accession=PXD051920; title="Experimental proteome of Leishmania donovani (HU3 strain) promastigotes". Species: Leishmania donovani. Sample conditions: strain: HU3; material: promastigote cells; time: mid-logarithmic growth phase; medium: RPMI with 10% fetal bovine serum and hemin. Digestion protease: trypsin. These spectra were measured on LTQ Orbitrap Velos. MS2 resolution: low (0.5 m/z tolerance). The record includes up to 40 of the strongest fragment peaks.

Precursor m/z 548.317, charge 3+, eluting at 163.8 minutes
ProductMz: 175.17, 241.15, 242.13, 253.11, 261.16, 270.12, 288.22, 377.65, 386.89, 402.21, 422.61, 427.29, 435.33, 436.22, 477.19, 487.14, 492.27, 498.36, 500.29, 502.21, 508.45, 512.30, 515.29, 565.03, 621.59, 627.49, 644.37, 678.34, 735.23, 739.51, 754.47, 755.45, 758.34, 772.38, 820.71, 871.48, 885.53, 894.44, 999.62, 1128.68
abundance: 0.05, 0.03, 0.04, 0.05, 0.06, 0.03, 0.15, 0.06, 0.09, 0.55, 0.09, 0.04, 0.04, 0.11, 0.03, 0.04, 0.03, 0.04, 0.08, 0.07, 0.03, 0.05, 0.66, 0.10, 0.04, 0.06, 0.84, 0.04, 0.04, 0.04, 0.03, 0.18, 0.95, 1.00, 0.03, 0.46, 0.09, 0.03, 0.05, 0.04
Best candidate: LRPYDIIQELNLR
Probability: 99%
Theoretical neutral mass: 1641.9202 Da | Backbone bonds with an ion: 7 of 12 | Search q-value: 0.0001 | Neutral mass: 1641.929 Da | Order not shown by the fragments: L1-I6
Ion assignments: y1 (175.17); a2 (242.13); b2-NH3 (253.11); y2 (288.22); y6 2+ (386.89); y3 (402.21); b7-H2O 2+ (427.29); b7 2+ (436.22); y4-NH3 (498.36); b8 2+ or y8 2+ (500.29); b4-H2O (512.30); y4 (515.29); b9 2+ (565.03); b10 2+ (621.59); y5 (644.37); y6-H2O (754.47); y6-NH3 (755.45); b6 (758.34); y6 (772.38); b7 (871.48); y7 (885.53); b8 (999.62); b9 (1128.68)